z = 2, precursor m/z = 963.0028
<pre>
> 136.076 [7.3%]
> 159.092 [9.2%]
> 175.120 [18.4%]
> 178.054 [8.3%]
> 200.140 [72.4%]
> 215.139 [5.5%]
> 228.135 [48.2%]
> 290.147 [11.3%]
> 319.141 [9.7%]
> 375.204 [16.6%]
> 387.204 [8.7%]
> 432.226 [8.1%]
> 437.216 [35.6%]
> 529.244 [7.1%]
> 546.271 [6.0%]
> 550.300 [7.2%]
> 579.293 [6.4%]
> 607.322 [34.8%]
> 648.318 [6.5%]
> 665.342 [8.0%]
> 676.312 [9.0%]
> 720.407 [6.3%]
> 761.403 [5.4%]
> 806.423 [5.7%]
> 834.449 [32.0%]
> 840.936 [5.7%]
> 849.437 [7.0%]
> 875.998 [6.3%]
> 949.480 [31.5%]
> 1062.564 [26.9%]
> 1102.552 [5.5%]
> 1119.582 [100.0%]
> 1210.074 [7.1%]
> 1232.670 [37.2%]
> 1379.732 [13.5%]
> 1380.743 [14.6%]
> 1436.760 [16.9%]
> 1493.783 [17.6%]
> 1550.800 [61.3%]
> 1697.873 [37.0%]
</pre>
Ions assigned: 175.120: y1 +R; 290.147: y2 +D; 437.216: y3 +F; 550.300: y4 +I; 607.322: y5 +G; 720.407: y6 +I; 834.449: y7 +N; 949.480: y8 +D; 1062.564: y9 +L; 1119.582: y10 +G; 1232.670: y11 +L; 1379.732: y12 +F; 1436.760: y13 +G; 1493.783: y14 +G; 1550.800: y15 +G; 1697.873: y16 +F; 849.437: y16++; 228.135: b2 +NI; 375.204: b3 +F; 432.226: b4 +G; 546.271: b6 +GG; 806.423: b8 +FL; 1102.552: y10-NH3; 529.244: b6-NH3; 676.312: b7-NH3; 200.140: a2; 319.141: internal-FGGG; 1380.743: y12 isotope
Interpretation: NIFGGGFLGLDNIGIFDR - low / NIFGGGFLGLDNIGLFDR - low
Neutral mass: 1923.991 Da

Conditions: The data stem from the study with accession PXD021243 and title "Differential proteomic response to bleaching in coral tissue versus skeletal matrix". Sample conditions: organism: Montipora capitata; material: skeletal matrix; treatment: non-bleached. Proteins were digested with trypsin. The peptide ions were fragmented by HCD; the mass spectrometer was Q Exactive.